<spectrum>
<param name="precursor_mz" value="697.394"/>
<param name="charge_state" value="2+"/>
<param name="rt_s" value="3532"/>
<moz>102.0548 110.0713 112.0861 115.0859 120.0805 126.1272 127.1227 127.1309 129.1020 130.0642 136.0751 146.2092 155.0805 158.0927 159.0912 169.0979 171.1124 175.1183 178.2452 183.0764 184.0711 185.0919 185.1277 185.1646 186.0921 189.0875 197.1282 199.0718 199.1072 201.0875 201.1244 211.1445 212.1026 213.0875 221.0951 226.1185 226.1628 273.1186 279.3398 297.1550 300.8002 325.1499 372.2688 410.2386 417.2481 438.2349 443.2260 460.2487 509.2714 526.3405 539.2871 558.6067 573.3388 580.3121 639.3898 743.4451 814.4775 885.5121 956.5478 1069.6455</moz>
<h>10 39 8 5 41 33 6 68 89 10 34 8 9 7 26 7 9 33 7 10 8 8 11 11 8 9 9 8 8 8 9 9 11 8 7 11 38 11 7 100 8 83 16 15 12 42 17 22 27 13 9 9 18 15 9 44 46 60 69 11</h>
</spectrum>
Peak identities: 175.12: y1, 460.25: y4, 573.34: y5, 743.45: y7, 814.48: y8, 885.51: y9, 956.55: y10, 1069.65: y11, 325.15: b4, 438.23: b5, 509.27: b6, 580.31: b7, 158.09: y1-NH3, 273.12: y2-NH3, 443.23: y4-NH3, 297.16: a4, 410.24: a5, 112.09: imm. R-NH3
Possible peptides:
  [-17.0265]-QGGVLAAAGLIGLDR, very strong
Modifications: cyclisation to pyroglutamate on the N-terminus
Monoisotopic mass: 1392.7725 Da
Intensity explained: 48%
Bonds covered: 8 of 14
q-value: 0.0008
Species: Actinosynnema pretiosum
Neutral mass: 1392.773 Da
Order taken from the database: Q1-V4, G9-L10, G12-D14

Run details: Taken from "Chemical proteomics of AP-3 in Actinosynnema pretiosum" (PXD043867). Sample from Actinosynnema pretiosum. Sample conditions: strain: ATCC 31280; material: mycelium cell lysate; genotype: wild type; extract: photoaffinity probe pull-down, streptavidin enrichment; tmt mix: dead-YNE control probe (126) and QG-YNE AP-3 probe (127). The proteins underwent trypsin digestion. These are HCD spectra acquired on Orbitrap Fusion Lumos.